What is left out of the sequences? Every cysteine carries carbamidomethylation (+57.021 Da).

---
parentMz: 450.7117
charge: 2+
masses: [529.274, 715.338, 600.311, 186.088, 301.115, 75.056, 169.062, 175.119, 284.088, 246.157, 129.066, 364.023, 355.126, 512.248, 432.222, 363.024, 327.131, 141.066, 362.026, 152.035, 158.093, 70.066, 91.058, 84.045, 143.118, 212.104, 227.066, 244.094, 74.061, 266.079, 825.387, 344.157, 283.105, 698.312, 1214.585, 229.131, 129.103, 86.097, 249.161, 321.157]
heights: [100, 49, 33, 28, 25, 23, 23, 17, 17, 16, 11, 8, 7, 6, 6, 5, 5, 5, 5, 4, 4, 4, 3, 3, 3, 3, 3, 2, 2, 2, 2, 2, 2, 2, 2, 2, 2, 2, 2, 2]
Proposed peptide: GQDAPGEAR - 99%
Elemental formula: C35H57N13O15
Calculated mass: 899.4097 Da
Share of listed intensity explained: 79%
Bond coverage: 6 of 8
Ion assignments: immonium P at 70.066; immonium E-H2O at 84.045; a2 at 158.093; b2-NH3 at 169.062; y1 at 175.119; b2 at 186.088; y2-NH3 at 229.131; int(QD) at 244.094; y2 at 246.157; b3-H2O at 283.105; b3-NH3 at 284.088; b3 at 301.115; b4-NH3 at 355.126; y4 at 432.222; y5-NH3 at 512.248; y5 at 529.274; y6 at 600.311; y7-NH3 at 698.312; y7 at 715.338; y8-H2O at 825.387

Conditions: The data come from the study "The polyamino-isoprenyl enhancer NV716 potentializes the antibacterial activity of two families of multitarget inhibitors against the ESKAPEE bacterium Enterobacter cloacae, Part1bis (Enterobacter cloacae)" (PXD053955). Material from Enterobacter cloacae was analysed. Experimental condition: strain: ATCC 23355; material: cell lysate; extract: streptavidin enrichment of click-labelled proteins. The proteins underwent trypsin digestion. The instrument used was Q Exactive Plus. Peaks come from MaxQuant's processed lists, in which most multiply charged fragments are given as 1+.